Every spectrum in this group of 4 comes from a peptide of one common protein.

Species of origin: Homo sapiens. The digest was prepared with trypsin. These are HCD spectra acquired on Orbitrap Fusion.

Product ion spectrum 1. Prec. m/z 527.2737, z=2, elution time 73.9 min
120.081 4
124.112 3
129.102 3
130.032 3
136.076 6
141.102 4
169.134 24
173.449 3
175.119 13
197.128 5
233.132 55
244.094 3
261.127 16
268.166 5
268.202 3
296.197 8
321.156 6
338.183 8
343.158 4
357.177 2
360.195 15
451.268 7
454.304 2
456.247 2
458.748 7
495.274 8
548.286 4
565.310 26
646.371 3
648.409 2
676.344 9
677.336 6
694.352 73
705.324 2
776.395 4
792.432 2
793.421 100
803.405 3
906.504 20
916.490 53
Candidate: M[Oxidation]LVENLYR
How sure: 99%
Peak assignments: 175.119 y1; 338.183 y2; 451.268 y3; 565.310 y4; 694.352 y5; 793.421 y6; 906.504 y7; 261.127 b2; 360.195 b3; 321.156 y2-NH3; 548.286 y4-NH3; 676.344 y5-H2O; 776.395 y6-NH3; 197.128 b2-CH4SO; 296.197 b3-CH4SO; 233.132 a2; 495.274 precursor-CH4SO++; 244.094 int(EN); 357.177 int(ENL); 456.247 int(LVEN); 136.076 Y immonium

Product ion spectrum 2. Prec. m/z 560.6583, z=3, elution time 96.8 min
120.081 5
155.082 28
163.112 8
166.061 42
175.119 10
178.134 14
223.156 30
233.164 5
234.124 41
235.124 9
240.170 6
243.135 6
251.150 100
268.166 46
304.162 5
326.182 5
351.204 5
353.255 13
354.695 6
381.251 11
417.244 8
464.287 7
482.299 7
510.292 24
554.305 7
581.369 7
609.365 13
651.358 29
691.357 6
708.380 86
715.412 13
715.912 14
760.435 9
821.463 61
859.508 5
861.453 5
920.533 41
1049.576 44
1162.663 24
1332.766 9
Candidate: LHPGLLEVLGPHLER
How sure: 99%
Peak assignments: 175.119 y1; 304.162 y2; 417.244 y3; 554.305 y4; 651.358 y5; 326.182 y5++; 708.380 y6; 354.695 y6++; 821.463 y7; 920.533 y8; 1049.576 y9; 1162.663 y10; 1332.766 y12; 715.412 y13++; 251.150 b2; 760.435 b7; 859.508 b8; 691.357 y6-NH3; 223.156 a2; 155.082 int(PG); 243.135 int(LE); 268.166 int(PGL); 381.251 int(PGLL); 510.292 int(PGLLE); 609.365 int(PGLLEV); 715.912 y13++ isotope

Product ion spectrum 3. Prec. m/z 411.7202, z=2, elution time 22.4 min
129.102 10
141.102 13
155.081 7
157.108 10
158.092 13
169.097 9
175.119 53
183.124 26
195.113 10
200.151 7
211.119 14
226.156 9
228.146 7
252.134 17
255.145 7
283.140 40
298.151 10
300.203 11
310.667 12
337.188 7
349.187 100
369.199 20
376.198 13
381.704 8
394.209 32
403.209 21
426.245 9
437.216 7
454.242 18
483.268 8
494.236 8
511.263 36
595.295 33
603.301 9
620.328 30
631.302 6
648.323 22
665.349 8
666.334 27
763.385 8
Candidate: RAPEGHR
How sure: 99%
Peak assignments: 175.119 y1; 369.199 y3; 595.295 y5; 298.151 y5++; 666.334 y6; 228.146 b2; 454.242 b4; 511.263 b5; 648.323 b6; 157.108 y1-H2O; 158.092 y1-NH3; 211.119 b2-NH3; 437.216 b4-NH3; 494.236 b5-NH3; 200.151 a2; 426.245 a4; 483.268 a5; 620.328 a6; 403.209 precursor-NH3++; 141.102 int(AP-CO); 169.097 int(AP)

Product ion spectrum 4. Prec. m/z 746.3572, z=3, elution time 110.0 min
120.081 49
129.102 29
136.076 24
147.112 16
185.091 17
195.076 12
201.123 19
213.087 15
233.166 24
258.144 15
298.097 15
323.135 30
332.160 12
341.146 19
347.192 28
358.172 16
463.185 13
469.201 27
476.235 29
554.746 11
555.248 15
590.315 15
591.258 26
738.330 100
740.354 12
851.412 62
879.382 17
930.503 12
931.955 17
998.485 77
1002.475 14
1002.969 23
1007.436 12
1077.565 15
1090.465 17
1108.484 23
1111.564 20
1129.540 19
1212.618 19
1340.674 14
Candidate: ETQQLC[Carbamidomethyl]HQTLFIFDEAEK
How sure: 99%
Peak assignments: 147.112 y1; 347.192 y3; 476.235 y4; 591.258 y5; 738.330 y6; 851.412 y7; 998.485 y8; 1111.564 y9; 1212.618 y10; 1340.674 y11; 129.102 y1-H2O; 258.144 y2-H2O; 213.087 b2-H2O; 341.146 b3-H2O; 469.201 b4-H2O; 879.382 b7-H2O; 1007.436 b8-H2O; 1108.484 b9-H2O; 554.746 b9-H2O++; 740.354 precursor-H2O+++; 298.097 int(C[Carbamidomethyl]H); 358.172 int(TQQ); 463.185 int(FDEA); 120.081 F immonium; 555.248 b9-H2O++ isotope

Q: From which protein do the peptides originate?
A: Torsin-3A (TOR3A, Q9H497).

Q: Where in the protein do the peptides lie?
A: MLVENLYR (179-186), ETQQLCHQTLFIFDEAEK (222-239), LHPGLLEVLGPHLER (240-254), RAPEGHR (255-261).

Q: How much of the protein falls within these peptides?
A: Coverage by residue: 48 of 397 (12%).